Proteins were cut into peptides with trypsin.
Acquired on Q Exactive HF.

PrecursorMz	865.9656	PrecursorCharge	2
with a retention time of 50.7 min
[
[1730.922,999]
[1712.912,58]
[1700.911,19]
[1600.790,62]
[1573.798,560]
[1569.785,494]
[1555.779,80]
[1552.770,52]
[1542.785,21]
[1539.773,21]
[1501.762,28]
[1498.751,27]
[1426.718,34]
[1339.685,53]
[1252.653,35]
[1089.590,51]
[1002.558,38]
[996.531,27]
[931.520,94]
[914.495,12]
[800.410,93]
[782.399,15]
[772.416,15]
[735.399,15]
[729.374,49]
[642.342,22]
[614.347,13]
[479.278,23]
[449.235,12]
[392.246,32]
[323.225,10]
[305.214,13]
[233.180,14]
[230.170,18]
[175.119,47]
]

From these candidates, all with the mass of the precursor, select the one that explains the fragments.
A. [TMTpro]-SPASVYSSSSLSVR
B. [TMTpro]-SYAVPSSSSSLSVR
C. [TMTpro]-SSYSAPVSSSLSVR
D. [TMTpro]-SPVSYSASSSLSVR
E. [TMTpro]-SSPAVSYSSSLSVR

Answer: C ([TMTpro]-SSYSAPVSSSLSVR).

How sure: 99%
Ion assignments:
mz,ion
175.119,y1 +R
735.399,y7
931.520,y9 +PV
1002.558,y10 +A
1089.590,y11 +S
1252.653,y12 +Y
1339.685,y13 +S
392.246,b1 +[TMTpro]-S
479.278,b2 +S
642.342,b3 +Y
729.374,b4 +S
800.410,b5 +A
996.531,b7 +PV
914.495,y9-NH3
782.399,b5-H2O
614.347,a3
772.416,a5
1730.922,parent
305.214,tag ion